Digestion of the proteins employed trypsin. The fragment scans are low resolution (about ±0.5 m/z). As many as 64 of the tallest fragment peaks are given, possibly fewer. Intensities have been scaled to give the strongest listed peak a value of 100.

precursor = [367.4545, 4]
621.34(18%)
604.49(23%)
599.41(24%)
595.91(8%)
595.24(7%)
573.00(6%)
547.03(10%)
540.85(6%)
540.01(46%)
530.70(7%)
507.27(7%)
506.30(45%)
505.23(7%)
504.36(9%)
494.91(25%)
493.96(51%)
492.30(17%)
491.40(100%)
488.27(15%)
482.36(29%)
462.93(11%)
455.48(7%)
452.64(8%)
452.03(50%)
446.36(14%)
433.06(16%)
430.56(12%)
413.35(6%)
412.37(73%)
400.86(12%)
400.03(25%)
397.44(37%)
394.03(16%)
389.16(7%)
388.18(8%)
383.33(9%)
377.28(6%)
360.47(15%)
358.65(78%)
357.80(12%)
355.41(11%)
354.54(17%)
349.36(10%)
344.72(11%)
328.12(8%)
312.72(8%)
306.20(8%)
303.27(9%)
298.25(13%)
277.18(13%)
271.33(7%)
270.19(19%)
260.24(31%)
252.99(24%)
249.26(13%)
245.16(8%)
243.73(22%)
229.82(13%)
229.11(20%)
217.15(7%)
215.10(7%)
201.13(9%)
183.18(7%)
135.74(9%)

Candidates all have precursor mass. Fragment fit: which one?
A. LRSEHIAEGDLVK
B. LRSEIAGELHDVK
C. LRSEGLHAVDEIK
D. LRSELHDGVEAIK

C fits best. Matched b and y ions by option: 9 for A, 10 for B, 20 for C and 12 for D.

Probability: 99%
Peak identities: 135.74: b2^2; 260.24: y2; 270.19: b2; 397.44: b7^2; 433.06: b8^2; 452.03: y12^3; 462.93: y8^2; 482.36: b9^2 or y9-H2O^2; 491.40: y9^2; 504.36: y4; 540.01: b10^2; 599.41: y11^2; 604.49: b11^2